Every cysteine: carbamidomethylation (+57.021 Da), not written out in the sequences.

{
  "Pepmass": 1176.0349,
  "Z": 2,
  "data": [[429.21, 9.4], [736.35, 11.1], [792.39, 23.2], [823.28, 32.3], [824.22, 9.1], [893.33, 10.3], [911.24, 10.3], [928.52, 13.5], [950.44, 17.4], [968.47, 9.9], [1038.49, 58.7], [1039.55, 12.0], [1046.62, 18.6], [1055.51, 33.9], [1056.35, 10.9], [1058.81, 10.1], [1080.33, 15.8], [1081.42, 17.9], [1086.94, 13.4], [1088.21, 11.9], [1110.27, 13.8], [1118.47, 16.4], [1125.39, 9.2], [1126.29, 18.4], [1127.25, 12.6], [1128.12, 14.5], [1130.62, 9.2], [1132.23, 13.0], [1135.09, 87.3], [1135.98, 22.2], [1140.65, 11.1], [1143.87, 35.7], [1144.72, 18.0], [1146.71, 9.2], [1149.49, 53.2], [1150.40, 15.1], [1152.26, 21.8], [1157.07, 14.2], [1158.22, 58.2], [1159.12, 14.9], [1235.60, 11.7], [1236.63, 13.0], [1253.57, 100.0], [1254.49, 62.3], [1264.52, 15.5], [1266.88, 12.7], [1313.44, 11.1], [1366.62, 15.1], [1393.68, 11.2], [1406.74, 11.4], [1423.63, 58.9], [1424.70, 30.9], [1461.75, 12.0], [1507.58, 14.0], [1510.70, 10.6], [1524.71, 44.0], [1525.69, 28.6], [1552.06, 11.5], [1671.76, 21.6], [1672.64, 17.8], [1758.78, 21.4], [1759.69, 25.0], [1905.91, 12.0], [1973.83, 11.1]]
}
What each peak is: 429.21 -> b4-NH3; 736.35 -> y6; 823.28 -> y7; 824.22 -> y7 iso1; 928.52 -> b8; 968.47 -> b9-NH3; 1038.49 -> y9; 1039.55 -> y9 iso1; 1046.62 -> y19-H2O^2; 1055.51 -> y19^2; 1081.42 -> b10-NH3; 1149.49 -> y10-NH3; 1150.40 -> y10-NH3 iso1; 1235.60 -> y11-H2O; 1253.57 -> y11; 1254.49 -> y11 iso1; 1366.62 -> y12; 1423.63 -> y13; 1424.70 -> y13 iso1; 1510.70 -> b14-H2O; 1524.71 -> y14; 1525.69 -> y14 iso1; 1671.76 -> y15; 1672.64 -> y15 iso1; 1758.78 -> y16; 1759.69 -> y16 iso1; 1905.91 -> y17
Proposed sequence: QIGM(+15.99)FSFTGLSQSQSENMTNK
ID confidence: 0.99
Mods: oxidation on M4
Cleavages seen: 11 of 20
Observed mass: 2350.055 Da

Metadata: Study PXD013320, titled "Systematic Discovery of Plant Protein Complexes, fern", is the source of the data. The sample was prepared from Ceratopteris richardii. The sample: run type: fraction series; material: frond extract; extract: native extract, size exclusion chromatography. The enzyme used for digestion was trypsin. Measured on Orbitrap Fusion. Fragment masses are of low resolution, good to about 0.5 m/z.